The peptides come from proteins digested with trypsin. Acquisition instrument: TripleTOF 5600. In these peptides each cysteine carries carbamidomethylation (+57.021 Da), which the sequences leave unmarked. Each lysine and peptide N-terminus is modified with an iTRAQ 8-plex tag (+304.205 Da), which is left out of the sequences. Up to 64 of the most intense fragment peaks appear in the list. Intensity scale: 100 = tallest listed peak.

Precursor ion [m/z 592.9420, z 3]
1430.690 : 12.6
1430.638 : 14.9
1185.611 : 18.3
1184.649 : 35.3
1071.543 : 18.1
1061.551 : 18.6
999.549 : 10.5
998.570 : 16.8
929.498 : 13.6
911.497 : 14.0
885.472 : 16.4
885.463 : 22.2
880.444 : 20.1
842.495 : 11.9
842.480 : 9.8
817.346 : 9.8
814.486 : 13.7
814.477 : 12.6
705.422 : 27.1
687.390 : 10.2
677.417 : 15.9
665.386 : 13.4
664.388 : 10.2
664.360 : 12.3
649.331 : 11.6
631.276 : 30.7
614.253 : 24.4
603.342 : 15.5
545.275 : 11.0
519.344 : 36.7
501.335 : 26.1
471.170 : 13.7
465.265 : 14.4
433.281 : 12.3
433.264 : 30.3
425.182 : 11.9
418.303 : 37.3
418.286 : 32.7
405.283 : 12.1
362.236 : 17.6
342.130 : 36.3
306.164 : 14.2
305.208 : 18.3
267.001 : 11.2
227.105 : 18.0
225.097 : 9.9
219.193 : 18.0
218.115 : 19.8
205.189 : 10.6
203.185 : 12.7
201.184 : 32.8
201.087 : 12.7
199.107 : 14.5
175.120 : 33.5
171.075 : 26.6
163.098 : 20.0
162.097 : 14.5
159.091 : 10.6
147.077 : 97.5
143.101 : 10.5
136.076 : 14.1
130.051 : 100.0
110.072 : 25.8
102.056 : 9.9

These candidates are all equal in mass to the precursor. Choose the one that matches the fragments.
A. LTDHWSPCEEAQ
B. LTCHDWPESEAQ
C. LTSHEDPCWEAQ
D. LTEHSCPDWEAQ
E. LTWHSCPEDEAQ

LTWHSCPEDEAQ, choice E. b and y ions that find a matching peak: 5 for A, 5 for B, 5 for C, 5 for D and 10 for E.

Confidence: 99%
Identified fragments: 147.077 y1, 218.115 y2, 418.303 b1, 519.344 b2, 705.422 b3, 842.480 b4, 929.498 b5, 465.265 b5 2+, 545.275 b6 2+, 1430.690 b9, 130.051 y1-NH3, 201.087 y2-NH3, 501.335 b2-H2O, 911.497 b5-H2O, 1071.543 b6-H2O, 649.331 b8-H2O 2+, 677.417 a3, 814.486 a4, 342.130 PED internal, 471.170 PEDE internal, 102.056 E immonium, 110.072 H immonium, 159.091 W immonium